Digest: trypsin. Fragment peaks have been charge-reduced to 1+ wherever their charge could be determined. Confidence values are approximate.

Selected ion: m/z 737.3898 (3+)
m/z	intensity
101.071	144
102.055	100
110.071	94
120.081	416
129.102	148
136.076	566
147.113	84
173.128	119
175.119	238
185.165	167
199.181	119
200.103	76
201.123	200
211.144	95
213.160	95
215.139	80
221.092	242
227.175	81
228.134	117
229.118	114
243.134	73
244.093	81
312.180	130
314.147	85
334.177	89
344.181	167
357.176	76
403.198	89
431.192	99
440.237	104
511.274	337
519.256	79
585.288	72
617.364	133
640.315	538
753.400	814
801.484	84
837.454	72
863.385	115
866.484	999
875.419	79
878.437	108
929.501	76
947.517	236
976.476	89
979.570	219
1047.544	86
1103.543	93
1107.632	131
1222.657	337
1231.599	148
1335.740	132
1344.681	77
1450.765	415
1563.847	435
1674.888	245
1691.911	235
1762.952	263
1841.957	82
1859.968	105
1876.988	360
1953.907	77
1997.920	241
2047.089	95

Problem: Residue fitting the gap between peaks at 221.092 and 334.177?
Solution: Gap of 113.085 observed, consistent with residue mass 113.084 for leucine or isoleucine (L/I).

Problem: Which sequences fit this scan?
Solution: {"YGLNAQLDIDQILLEAQHR": "99%"}

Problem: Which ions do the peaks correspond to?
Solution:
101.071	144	immonium Q
102.055	100	immonium E
110.071	94	immonium H
120.081	416	n/a
129.102	148	n/a
136.076	566	immonium Y
147.113	84	n/a
173.128	119	n/a
175.119	238	y1
185.165	167	n/a
199.181	119	int IL-CO
200.103	76	int AQ
201.123	200	int LD-CO
211.144	95	n/a
213.160	95	n/a
215.139	80	int LE-CO
221.092	242	b2
227.175	81	int IL
228.134	117	int LN
229.118	114	int LD
243.134	73	int LE
244.093	81	int DQ
312.180	130	y2
314.147	85	int NAQ
334.177	89	b3
344.181	167	n/a
357.176	76	int QLD
403.198	89	n/a
431.192	99	b4-NH3
440.237	104	y3
511.274	337	y4
519.256	79	b5
585.288	72	n/a
617.364	133	n/a
640.315	538	y5
753.400	814	y6
801.484	84	n/a
837.454	72	y14-H2O++
863.385	115	n/a
866.484	999	y7
875.419	79	b8
878.437	108	n/a
929.501	76	n/a
947.517	236	n/a
976.476	89	n/a
979.570	219	y8
1047.544	86	n/a
1103.543	93	b10
1107.632	131	y9
1222.657	337	y10
1231.599	148	b11
1335.740	132	y11
1344.681	77	b12
1450.765	415	y12
1563.847	435	y13
1674.888	245	y14-NH3
1691.911	235	y14
1762.952	263	y15
1841.957	82	n/a
1859.968	105	y16-NH3
1876.988	360	y16
1953.907	77	n/a
1997.920	241	n/a
2047.089	95	y18

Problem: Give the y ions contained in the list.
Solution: y1, y2, y3, y4, y5, y6, y7, y8, y9, y10, y11, y12, y13, y14, y15, y16 and y18.